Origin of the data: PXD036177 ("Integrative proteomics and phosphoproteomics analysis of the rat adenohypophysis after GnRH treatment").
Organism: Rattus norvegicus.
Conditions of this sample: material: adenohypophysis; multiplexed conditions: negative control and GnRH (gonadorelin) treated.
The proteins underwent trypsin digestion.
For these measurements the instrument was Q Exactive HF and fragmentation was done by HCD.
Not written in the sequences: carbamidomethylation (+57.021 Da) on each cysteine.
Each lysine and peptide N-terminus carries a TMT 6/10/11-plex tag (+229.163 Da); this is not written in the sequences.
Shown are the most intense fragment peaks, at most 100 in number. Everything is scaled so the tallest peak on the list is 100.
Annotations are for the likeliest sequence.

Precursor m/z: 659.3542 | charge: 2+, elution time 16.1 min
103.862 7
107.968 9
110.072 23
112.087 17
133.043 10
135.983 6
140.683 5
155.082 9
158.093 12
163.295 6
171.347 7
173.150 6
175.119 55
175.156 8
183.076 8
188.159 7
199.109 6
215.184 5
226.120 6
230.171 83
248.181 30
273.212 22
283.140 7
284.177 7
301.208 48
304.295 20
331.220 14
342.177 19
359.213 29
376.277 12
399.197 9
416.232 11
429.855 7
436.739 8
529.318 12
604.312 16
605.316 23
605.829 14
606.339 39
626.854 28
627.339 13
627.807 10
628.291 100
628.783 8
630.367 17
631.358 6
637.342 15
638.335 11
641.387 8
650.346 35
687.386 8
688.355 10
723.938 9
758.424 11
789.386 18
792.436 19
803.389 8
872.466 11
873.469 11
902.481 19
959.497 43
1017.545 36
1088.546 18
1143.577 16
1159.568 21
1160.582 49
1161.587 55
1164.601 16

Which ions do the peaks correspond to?
230.171 -> cleaved tag; 175.119 -> y1; 959.497 -> b9; 650.346 -> p-H2O++; 359.213 -> b1; 342.177 -> y3-NH3; 902.481 -> b8; 789.386 -> y9; 112.087 -> R-NH3 immonium; 630.367 -> b4; 1143.577 -> b11; 331.220 -> a1; 529.318 -> b3; 158.093 -> y1-NH3; 758.424 -> b6; 416.232 -> b2; 399.197 -> y4-NH3; 687.386 -> b5

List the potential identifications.
EGLTGAGSGPSR - 0.99

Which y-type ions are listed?
y1 and y9.